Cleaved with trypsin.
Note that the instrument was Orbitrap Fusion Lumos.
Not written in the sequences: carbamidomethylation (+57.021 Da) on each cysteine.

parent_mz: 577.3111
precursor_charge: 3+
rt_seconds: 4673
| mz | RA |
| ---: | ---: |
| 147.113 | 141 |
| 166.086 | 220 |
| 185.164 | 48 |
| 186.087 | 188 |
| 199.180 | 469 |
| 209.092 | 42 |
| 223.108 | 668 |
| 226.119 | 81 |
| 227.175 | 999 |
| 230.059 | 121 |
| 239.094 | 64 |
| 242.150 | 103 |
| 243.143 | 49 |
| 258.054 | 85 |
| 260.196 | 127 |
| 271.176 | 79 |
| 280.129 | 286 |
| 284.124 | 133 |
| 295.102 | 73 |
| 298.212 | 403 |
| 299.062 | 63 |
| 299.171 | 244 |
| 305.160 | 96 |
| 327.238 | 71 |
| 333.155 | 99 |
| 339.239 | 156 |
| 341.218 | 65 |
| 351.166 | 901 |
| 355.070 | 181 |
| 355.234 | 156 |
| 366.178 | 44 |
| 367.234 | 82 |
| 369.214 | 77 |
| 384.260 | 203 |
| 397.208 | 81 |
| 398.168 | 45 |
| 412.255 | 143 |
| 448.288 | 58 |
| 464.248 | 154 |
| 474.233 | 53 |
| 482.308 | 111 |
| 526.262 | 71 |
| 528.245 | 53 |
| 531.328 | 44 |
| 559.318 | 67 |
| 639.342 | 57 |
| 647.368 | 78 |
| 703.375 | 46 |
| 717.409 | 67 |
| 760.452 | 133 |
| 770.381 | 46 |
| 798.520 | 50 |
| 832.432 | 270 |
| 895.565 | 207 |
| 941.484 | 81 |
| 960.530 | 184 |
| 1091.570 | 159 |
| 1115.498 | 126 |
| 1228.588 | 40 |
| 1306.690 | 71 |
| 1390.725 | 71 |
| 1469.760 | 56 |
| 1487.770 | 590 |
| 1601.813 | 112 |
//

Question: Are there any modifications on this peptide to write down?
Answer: No, nothing to report.

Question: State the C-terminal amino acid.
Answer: K, lysine.

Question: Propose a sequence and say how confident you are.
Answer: {"KNPADIMKDTENILK": "99%"}

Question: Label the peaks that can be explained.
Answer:
ion	m/z
y1	147.113
b2-17	226.119
b2	243.143
y2	260.196
internal-PAD	284.124
internal-NIL	341.218
internal-PADI	397.208
b5	526.262
internal-PADIM	528.245
b6	639.342
y6	717.409
b7	770.381
y7	832.432
y8	960.530
y9	1091.570
y12	1390.725
y13-18	1469.760
y13	1487.770
y14	1601.813

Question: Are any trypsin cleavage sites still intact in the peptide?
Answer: 2 altogether: after K1 and K8.

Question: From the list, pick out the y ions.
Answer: y1, y2, y6, y7, y8, y9, y12, y13 and y14.

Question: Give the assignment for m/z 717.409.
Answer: Ion: y6. m/z: 717.409. Corresponds to the last 6 residues (TENILK), charge 1+.

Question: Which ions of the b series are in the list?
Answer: b2, b5, b6 and b7.